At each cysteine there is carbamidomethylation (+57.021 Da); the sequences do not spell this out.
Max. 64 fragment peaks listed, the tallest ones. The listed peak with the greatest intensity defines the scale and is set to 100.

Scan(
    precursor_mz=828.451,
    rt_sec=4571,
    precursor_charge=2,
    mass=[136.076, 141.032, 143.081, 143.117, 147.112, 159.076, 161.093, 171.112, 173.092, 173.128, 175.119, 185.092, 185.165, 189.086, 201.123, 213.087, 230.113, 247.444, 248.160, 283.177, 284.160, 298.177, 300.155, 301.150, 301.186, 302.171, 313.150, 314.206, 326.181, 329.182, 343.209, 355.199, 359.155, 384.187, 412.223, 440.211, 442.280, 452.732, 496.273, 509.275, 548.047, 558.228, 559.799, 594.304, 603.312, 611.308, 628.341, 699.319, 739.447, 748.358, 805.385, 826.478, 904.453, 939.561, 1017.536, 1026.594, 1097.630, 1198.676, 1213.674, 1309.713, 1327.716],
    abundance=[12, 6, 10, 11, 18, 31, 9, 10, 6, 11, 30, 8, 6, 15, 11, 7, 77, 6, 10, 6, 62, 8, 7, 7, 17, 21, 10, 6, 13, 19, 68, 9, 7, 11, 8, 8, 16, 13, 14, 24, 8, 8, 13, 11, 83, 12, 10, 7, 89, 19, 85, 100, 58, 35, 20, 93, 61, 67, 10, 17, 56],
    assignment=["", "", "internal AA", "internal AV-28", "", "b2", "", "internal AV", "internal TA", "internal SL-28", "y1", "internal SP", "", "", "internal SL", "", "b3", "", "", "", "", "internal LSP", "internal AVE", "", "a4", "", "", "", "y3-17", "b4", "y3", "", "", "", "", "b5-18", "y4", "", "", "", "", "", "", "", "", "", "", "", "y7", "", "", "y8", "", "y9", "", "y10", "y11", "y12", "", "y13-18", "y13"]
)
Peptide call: SAAVETASLSPSLVPAR, almost certain
Modifications: none
Elemental formula: C71H122N20O25
Calculated monoisotopic mass: 1654.8890 Da
Matched intensity: 58%
Bonds covered: 12 of 16
Taxon: Homo sapiens
Precursor neutral mass: 1654.887 Da
Stretches of unproven order: S1-A2, P11-L13, P15-A16

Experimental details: Taxonomy: Homo sapiens. Digestion: trypsin. How were the spectra acquired? On Orbitrap Fusion Lumos, using HCD.